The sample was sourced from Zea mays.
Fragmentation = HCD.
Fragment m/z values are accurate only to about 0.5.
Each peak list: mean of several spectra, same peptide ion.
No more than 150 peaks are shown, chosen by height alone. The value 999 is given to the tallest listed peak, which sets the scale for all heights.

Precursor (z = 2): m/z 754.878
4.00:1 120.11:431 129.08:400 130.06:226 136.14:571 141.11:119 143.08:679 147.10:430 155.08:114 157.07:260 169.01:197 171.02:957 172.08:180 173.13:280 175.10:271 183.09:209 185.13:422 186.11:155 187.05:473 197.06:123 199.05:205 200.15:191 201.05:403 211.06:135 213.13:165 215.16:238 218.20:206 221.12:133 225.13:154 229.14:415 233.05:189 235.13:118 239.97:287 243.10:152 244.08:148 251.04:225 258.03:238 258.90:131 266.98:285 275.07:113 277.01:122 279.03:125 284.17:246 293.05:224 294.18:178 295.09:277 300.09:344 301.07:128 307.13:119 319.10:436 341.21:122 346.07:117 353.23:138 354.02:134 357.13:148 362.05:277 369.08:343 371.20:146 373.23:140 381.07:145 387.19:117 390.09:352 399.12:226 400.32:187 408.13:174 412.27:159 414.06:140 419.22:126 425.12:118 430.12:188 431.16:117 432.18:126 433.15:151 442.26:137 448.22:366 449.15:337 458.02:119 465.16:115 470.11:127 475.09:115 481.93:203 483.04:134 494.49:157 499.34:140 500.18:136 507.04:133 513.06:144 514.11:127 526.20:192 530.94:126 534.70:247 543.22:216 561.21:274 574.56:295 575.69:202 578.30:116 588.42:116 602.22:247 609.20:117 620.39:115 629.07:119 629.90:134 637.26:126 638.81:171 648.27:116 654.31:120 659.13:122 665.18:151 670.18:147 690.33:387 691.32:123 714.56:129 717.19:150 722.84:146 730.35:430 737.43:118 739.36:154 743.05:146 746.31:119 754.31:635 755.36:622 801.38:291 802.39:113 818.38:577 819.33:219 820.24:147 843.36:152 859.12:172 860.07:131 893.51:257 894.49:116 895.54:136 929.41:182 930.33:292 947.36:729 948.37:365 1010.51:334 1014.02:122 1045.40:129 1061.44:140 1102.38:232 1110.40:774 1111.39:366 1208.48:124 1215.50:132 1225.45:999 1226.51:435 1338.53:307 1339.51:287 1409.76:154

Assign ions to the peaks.
147.10: y1, 218.20: y2, 319.10: y3, 448.22: y4, 561.21: y5, 690.33: y6, 818.38: y7, 947.36: y8, 1110.40: y9, 1225.45: y10, 1338.53: y11, 1409.76: y12, 171.02: b2, 284.17: b3, 399.12: b4, 1061.44: b9, 129.08: y1-H2O, 201.05: y2-NH3, 430.12: y4-H2O, 543.22: y5-H2O, 929.41: y8-H2O, 1208.48: y10-NH3, 381.07: b4-H2O, 143.08: a2, 371.20: a4, 930.33: b8-H2O or y8-NH3, 136.14: Y immonium, 1111.39: y9+i, 1226.51: y10+i, 1339.51: y11+i

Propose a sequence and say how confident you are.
{"VALDYEQELETAK": "99%"}

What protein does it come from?
Actin-1 (ACT1, P02582), residues 219 to 231.

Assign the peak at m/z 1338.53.
The ion at m/z 1338.53 is y11, corresponding to the last 11 residues (LDYEQELETAK), charge 1+.